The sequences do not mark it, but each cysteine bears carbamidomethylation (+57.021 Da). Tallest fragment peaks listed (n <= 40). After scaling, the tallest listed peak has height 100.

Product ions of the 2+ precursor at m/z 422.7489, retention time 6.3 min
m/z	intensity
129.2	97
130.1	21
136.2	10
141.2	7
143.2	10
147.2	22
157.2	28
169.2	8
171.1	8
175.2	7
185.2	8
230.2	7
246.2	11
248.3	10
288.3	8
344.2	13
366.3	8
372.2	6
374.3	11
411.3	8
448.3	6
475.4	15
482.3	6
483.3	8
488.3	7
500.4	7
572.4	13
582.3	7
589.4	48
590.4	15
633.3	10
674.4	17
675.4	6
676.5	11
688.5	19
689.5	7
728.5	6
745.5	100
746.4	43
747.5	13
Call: VGVNTGAVK
Reliability: 0.99
Other candidates: none
Modified residues: none; Elemental formula: C36H65N11O12; Calculated mass: 843.4814 Da; Precursor mass error: +2.2 ppm; Protein match: Imidazole glycerol phosphate synthase subunit HisF (hisF, A9A5X0); Residues: 100-108
Peak annotations:
129.2  a2
147.2  y1
157.2  b2
246.2  y2
374.3  y4
475.4  y5
500.4  a6
572.4  y6-NH3
582.3  b7-NH3
589.4  y6
590.4  y6 isotope
688.5  y7
689.5  y7 isotope
728.5  y8-NH3
745.5  y8
746.4  y8 isotope

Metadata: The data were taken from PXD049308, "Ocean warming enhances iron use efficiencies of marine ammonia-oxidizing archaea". This one is from Nitrosopumilus maritimus SCM1. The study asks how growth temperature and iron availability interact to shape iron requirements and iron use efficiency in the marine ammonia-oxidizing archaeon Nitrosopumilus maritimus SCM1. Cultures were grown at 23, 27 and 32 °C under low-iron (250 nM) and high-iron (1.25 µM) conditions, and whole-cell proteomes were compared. Sample conditions: strain: SCM1; material: whole cells; medium: trace metal clean medium with 1 mM ammonia. Protease used: trypsin. Instrument: Orbitrap Fusion. The fragment scans are low resolution (about ±0.5 m/z).